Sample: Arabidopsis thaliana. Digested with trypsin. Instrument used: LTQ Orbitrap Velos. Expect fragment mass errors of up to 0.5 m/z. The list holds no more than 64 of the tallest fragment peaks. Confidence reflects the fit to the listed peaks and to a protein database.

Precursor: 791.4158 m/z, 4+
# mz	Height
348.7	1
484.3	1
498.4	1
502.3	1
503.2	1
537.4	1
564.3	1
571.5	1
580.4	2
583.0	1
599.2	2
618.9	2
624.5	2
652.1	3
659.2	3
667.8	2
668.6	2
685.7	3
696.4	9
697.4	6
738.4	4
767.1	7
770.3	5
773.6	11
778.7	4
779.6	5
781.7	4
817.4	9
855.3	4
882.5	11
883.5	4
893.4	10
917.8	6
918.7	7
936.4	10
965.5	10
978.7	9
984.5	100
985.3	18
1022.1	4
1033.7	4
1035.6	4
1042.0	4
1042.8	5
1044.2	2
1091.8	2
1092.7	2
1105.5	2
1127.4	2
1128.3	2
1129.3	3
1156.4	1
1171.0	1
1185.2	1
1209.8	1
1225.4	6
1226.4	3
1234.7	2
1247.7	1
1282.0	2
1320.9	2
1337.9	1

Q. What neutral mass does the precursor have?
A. 3161.634 Da, where the mass equals 4 times (m/z − 1.00728).

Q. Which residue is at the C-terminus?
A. Arginine, R.

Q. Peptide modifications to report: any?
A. No modifications to list.

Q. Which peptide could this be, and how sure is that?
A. VLGSEDLPVFALQDDRVVEVVGEPTSVHR, probability 99%

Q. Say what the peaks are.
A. y5 at 599.2 | y6 at 696.4 | y8 at 882.5 | y22+++ at 817.4 | y24+++ at 893.4 | y25+++ at 936.4 | y26+++ at 965.5 | y27+++ at 984.5 | b19++ at 1042.0 | y14-H2O++ at 773.6 | y8 isotope at 883.5